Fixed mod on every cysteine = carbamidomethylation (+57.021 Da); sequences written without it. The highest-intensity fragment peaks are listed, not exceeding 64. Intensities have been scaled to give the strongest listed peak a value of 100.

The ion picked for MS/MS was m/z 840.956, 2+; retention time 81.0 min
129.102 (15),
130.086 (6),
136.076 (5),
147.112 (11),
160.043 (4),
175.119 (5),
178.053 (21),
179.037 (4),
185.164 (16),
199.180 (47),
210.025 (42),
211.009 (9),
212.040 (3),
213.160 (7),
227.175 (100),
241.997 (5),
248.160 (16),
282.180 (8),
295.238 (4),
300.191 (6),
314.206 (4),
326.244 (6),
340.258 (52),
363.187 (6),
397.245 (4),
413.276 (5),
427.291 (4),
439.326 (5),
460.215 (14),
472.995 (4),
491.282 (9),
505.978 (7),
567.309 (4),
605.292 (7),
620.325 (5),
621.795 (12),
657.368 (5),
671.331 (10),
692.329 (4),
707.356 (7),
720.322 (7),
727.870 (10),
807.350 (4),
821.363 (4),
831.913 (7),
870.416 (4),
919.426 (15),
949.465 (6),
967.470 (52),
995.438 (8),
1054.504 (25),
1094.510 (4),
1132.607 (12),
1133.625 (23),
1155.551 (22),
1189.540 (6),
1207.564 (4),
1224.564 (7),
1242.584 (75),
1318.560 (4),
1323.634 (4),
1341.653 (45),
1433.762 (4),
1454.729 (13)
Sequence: LLIVSTSPYSEKDTK
Estimated probability: 99%
Lower-ranked matches: none in contention
Chemical formula: C75H125N17O26
Calculated monoisotopic mass: 1679.8982 Da
Share of listed intensity explained: 73%
Backbone bonds with an ion: 13 of 14
Protein match: RuvB-like 2 (Ruvbl2, Q9WTM5)
Precursor neutral mass: 1679.897 Da
Residues whose order the peaks leave open: none
Peak assignments: [(147.11, "y1"), (248.16, "y2"), (363.19, "y3"), (491.28, "y4"), (620.33, "y5"), (707.36, "y6"), (870.42, "y7"), (967.47, "y8"), (1054.50, "y9"), (1155.55, "y10"), (1242.58, "y11"), (621.80, "y11²⁺"), (1341.65, "y12"), (671.33, "y12²⁺"), (1454.73, "y13"), (727.87, "y13²⁺"), (227.18, "b2"), (340.26, "b3"), (439.33, "b4"), (1433.76, "b13"), (129.10, "y1-H2O"), (130.09, "y1-NH3"), (949.47, "y8-H2O"), (1224.56, "y11-H2O"), (1323.63, "y12-H2O"), (199.18, "a2"), (185.16, "internal-IV-CO"), (213.16, "internal-IV"), (282.18, "internal-IVS-H2O"), (300.19, "internal-IVS"), (326.24, "internal-LIV"), (413.28, "internal-LIVS"), (605.29, "internal-PYSEK"), (720.32, "internal-PYSEKD"), (136.08, "immonium Y")]

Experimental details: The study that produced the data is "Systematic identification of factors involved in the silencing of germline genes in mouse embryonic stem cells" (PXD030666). This one is from Mus musculus. The study seeks factors that silence germline genes in mouse embryonic stem cells, using a genome-wide CRISPR knockout screen with a Dazl-GFP reporter. For proteomics, endogenous USP7 was immunoprecipitated from wild-type and Usp7-knockout embryonic stem cells in three independent experiments. The knockout cells serve as the negative control for identifying USP7 interactors. Recorded for this sample: material: embryonic stem cells; genotype: Usp7 knockout; treatment: anti-USP7 immunoprecipitation; extract: USP7 immunoprecipitate. Protease for the digest: trypsin. The peptides were measured on Q Exactive Plus.